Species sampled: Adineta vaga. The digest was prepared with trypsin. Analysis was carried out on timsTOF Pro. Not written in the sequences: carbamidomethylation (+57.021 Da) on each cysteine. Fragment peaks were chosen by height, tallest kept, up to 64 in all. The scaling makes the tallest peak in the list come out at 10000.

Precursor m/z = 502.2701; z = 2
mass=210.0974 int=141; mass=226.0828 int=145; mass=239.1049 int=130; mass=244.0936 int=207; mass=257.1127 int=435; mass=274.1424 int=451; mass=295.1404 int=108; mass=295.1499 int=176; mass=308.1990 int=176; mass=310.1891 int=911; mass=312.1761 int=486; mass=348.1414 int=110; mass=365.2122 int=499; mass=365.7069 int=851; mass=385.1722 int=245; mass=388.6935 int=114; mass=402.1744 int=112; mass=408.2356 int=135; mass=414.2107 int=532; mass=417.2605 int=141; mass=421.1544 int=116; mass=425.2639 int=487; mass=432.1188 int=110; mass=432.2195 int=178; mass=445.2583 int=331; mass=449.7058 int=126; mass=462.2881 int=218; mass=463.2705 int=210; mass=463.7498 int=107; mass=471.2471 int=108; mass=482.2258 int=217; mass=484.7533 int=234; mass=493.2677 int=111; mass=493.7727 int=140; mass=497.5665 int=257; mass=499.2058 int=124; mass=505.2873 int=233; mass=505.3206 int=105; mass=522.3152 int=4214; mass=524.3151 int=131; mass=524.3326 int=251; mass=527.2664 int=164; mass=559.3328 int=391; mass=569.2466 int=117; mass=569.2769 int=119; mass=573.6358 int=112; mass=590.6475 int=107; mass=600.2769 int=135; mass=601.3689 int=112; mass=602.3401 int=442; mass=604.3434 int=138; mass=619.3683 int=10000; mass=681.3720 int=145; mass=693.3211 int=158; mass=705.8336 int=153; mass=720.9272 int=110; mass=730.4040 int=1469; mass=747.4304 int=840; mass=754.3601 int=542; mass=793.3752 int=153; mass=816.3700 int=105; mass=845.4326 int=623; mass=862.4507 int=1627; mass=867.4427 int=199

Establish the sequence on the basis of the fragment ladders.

At charge 2+, a precursor m/z of 502.2701 gives a neutral mass of 1002.526 Da.

y ions read from the C-terminal end; the starting point is water plus a proton (19.018):
y2 312.1761: +293.1583 = maybe H + R; order not shown
y3 425.2639: +113.0878 = L/I
y4 522.3152: +97.0513 = P
y5 619.3683: +97.0531 = P
y6 747.4304: +128.0621 = Q
y7 862.4507: +115.0203 = D
Subtract the last y ion from the whole peptide (MH+): 141.08 = V with the terminal +42.01

b ladder (N-terminus first), start = proton (1.007):
b2 257.1127: +256.1054 = a gap consistent with Q + Q
b3 385.1722: +128.0595 = Q
b4 482.2258: +97.0536 = P

Putting the steps together: (ac)-VDQPPL{293.1583}. This is not a full sequence. L = Leu or Ile.

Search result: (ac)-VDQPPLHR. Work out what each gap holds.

293.1583: HR, 293.160 by calculation
Whole peptide: calculated 1002.525 Da, measured 1002.526.

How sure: firm, 99%
Ions assigned:
619.3683 y5
522.3152 y4
862.4507 y7
730.4040 y6-NH3
310.1891 y5(2+)
365.7069 y6-NH3(2+)
747.4304 y6
845.4326 y7-NH3
425.2639 y3
312.1761 y2
602.3401 y5-NH3
257.1127 b2
445.2583 internal-PPLH
385.1722 b3
505.2873 y4-NH3
482.2258 b4
244.0936 internal-DQ
295.1499 y2-NH3
308.1990 internal-PPL
408.2356 y3-NH3
239.1049 b2-H2O
493.2677 precursor-H2O(2+)